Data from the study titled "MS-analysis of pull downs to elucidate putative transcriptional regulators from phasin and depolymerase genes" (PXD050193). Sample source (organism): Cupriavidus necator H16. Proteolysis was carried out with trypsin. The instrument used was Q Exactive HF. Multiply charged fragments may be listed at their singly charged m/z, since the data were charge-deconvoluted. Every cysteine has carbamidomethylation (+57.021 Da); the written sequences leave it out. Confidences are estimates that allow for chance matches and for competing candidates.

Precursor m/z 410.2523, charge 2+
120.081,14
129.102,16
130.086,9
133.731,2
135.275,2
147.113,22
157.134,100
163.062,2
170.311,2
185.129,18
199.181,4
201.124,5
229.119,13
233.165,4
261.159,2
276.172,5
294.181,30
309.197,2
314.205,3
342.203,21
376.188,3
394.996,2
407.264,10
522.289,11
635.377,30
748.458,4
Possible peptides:
1) ALLDLFK | 0.99
Mods: none
Cleavages seen: 6 of 6
From protein: DNA-directed RNA polymerase subunit beta' (rpoC, Q0K607)
Protein positions: 3-9
Protein's organism: Cupriavidus necator
Neutral mass: 818.490 Da
Identified fragments:
120.081,14 immonium F
129.102,16 y(1)-H2O
130.086,9 y(1)-NH3
133.731,2 ?
135.275,2 ?
147.113,22 y(1)
157.134,100 a(2)
163.062,2 ?
170.311,2 ?
185.129,18 b(2)
199.181,4 ?
201.124,5 internal LD-CO
229.119,13 internal LD
233.165,4 internal LF-CO
261.159,2 internal LF
276.172,5 y(2)-H2O
294.181,30 y(2)
309.197,2 ?
314.205,3 ?
342.203,21 internal LLD
376.188,3 internal DLF
394.996,2 ?
407.264,10 y(3)
522.289,11 y(4)
635.377,30 y(5)
748.458,4 y(6)